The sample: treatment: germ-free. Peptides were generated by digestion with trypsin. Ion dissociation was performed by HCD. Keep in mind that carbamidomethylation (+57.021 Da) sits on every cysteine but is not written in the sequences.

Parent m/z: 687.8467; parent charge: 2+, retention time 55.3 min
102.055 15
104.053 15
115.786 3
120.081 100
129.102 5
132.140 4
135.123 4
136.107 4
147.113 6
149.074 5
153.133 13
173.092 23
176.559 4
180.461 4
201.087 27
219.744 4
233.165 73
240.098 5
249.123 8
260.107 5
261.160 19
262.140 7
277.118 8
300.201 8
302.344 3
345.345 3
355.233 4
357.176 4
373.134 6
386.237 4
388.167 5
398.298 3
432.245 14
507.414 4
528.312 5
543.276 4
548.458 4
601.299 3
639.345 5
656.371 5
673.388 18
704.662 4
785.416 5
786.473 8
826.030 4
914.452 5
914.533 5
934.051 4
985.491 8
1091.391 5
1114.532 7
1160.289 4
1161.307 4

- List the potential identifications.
  LFEAEEQDLFK[Label:13C(6)]
Reliability: 0.99

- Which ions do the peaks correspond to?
  102.055 immonium E, 120.081 immonium F, 135.123 y1-H2O, 136.107 y1-NH3, 153.133 y1, 173.092 int EA-CO, 201.087 int EA, 233.165 a2, 249.123 int FE-CO, 261.160 b2, 277.118 int FE, 300.201 y2, 357.176 int QDL, 373.134 int EQD, 528.312 y4, 639.345 y5-NH3, 656.371 y5, 785.416 y6, 914.452 y7, 985.491 y8, 1114.532 y9

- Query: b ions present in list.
  b2.